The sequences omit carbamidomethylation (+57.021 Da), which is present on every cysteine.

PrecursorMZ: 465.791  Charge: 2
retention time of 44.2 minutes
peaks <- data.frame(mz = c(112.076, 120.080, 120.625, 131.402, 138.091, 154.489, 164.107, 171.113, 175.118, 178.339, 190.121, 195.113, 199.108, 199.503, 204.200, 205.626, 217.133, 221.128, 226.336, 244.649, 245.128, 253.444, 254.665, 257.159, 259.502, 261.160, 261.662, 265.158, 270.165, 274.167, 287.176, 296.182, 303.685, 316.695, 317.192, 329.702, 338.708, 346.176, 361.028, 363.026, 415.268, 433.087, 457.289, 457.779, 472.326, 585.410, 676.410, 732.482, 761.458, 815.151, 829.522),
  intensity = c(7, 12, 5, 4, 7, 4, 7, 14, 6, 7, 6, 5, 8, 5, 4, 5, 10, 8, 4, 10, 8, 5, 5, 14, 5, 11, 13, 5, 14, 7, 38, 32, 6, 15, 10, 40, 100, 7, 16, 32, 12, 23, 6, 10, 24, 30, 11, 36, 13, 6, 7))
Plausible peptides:
- TPFLALIR (near certain, 99%)
Modified residues: none
Molecular formula: C45H75N11O10
Bonds covered: 5 of 7
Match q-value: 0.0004
Precursor neutral mass: 929.567 Da
Order not fixed by the main ion series: A5-I7
Interpreted peaks: 732.482: y6, 585.410: y5, 472.326: y4, 171.113: a2, 120.080: imm(F), 415.268: y7 2+, 199.108: b2, 829.522: y7, 346.176: b3, 175.118: y1

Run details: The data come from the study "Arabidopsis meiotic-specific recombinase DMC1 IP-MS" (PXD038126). Sample: Arabidopsis thaliana. Sample conditions: treatment: anti-FLAG immunoprecipitation. The peptides come from proteins digested with trypsin. The mass spectrometer used was Orbitrap Fusion Lumos, with HCD as the fragmentation method.